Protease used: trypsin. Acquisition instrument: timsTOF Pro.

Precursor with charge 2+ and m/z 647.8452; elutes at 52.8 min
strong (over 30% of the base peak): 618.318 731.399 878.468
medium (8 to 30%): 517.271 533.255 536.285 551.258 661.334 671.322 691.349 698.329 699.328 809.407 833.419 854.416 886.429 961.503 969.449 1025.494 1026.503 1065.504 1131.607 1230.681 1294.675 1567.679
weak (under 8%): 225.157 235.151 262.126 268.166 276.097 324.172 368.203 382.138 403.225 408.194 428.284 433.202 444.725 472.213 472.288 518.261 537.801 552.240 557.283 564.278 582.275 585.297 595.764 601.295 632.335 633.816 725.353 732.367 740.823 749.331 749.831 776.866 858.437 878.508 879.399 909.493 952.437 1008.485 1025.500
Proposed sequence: VGLM[Oxidation]FITNANAK (prob. 99%)
Elemental formula: C57H95N15O17S
Precursor error: +0.6 ppm
Share of listed intensity explained: 49%
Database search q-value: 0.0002
Measured neutral mass: 1293.676 Da
Peak identities:
- y6+, 618.318
- y8+, 878.468
- y7+, 731.399
- y11-CH4SO+, 1131.607
- y9-CH4SO+, 961.503
- prec+, 1294.675
- y5+, 517.271
- a5+, 536.285
- y9+, 1025.500
- b5+, 564.278
- y4+, 403.225
- y6-NH3+, 601.295
- y9-NH3+, 1008.485
- int. LM[Oxidation]F, 408.194